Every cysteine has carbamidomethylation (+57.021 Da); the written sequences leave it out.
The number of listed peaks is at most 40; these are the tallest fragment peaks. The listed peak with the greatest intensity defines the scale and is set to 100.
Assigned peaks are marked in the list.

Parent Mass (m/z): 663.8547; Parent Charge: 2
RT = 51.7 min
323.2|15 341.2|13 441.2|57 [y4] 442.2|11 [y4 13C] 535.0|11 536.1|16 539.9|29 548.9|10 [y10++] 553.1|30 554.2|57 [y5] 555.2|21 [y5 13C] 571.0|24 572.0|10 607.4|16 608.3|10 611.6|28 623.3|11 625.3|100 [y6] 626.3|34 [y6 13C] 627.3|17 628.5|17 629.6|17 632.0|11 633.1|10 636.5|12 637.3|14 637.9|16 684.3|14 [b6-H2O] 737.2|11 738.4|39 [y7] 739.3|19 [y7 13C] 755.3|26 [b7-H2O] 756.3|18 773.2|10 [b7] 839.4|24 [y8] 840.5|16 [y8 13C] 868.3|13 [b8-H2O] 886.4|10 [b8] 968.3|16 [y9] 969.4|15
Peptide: ETQETLALTQGK(+8) (confidence 0.99)
Mods: a heavy SILAC label on K12
Molecular formula: C49[13C]6H95N13[15N]2O22
Bonds covered: 7 of 11

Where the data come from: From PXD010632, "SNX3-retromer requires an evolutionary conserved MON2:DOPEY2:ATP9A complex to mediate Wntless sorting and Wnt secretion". Sample organism: Homo sapiens. The sample: strain: RPE-1; material: cell lysate; extract: GFP nanotrap immunoprecipitation; silac channels: GFP (light), GFP-SNX3 (medium), GFP-SNX12 (heavy). Protein digestion was performed with trypsin. These are CID spectra acquired on LTQ Orbitrap Velos. MS2 resolution: low (0.5 m/z tolerance).